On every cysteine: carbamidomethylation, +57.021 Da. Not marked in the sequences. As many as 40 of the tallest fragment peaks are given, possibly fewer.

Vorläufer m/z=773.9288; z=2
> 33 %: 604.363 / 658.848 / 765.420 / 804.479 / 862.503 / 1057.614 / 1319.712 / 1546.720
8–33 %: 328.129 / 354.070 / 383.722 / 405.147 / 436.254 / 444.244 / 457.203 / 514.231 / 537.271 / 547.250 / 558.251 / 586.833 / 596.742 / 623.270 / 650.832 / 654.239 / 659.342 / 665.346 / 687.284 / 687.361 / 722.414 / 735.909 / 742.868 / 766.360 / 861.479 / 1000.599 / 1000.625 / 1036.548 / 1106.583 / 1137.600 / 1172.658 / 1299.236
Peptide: NIFDGPVSISEIKK
ID confidence: 0.90
Mods: none | Error: +1.8 ppm | Explained intensity: 42% | Measured neutral mass: 1545.843 Da | Residues the ladder does not order: N1-I2, P6-V7, S8-I9, S10-K14
What each peak is:
y12 1319.712
y7 804.479
y5 604.363
y10 1057.614
parent-17^2 765.420
y9 1000.599
y11 1172.658
b5 547.250
y11^2 586.833

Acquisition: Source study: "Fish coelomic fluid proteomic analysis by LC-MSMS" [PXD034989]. Proteins were digested with trypsin. Mass spectrometer used: timsTOF Pro.